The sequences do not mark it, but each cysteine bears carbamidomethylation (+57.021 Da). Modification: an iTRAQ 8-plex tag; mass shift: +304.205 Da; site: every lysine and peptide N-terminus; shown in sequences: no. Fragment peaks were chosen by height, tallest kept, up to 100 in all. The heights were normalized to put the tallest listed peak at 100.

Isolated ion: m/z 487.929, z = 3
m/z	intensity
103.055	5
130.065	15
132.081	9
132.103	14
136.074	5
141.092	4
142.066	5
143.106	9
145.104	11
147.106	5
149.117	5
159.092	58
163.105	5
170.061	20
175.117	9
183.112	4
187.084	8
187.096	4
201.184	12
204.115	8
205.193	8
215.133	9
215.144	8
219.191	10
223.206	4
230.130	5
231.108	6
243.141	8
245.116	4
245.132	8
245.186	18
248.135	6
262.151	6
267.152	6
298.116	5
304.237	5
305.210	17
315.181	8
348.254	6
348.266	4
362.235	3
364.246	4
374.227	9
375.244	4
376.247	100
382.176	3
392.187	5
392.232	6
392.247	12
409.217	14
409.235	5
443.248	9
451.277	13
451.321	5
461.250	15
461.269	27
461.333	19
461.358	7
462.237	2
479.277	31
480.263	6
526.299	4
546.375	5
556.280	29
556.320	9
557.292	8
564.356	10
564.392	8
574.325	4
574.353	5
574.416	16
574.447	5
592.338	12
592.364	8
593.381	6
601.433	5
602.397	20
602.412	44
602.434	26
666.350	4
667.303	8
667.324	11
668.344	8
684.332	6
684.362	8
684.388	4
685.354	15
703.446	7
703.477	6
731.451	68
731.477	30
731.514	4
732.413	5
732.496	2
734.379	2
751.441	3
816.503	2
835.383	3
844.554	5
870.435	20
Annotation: {"159.092": "immonium W", "479.277": "b2", "556.280": "y4", "461.269": "b2-H2O", "870.435": "y6", "409.217": "y3", "451.277": "a2", "392.247": "b1", "667.324": "y5-NH3", "564.356": "a3", "175.117": "y1", "592.364": "b3", "262.151": "y2", "392.187": "y3-NH3", "574.353": "b3-H2O", "364.246": "a1", "382.176": "internal FFS"}
Rank 1: SSIWQFFSR - high
Modifications: only the fixed ones
Calculated mass: 1460.7719 Da
Matched intensity: 24%
Source protein: Sperm associated antigen 9 (SPAG9, A0ABI7Y9C1)
Location: 545-553
Protein's organism: Felis catus

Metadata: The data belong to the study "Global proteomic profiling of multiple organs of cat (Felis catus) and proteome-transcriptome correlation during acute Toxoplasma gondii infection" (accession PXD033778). The sample analysed here came from Felis catus. Conditions of this sample: time: 7 days post-infection. The proteins had been digested by trypsin. Spectra were acquired on TripleTOF 5600.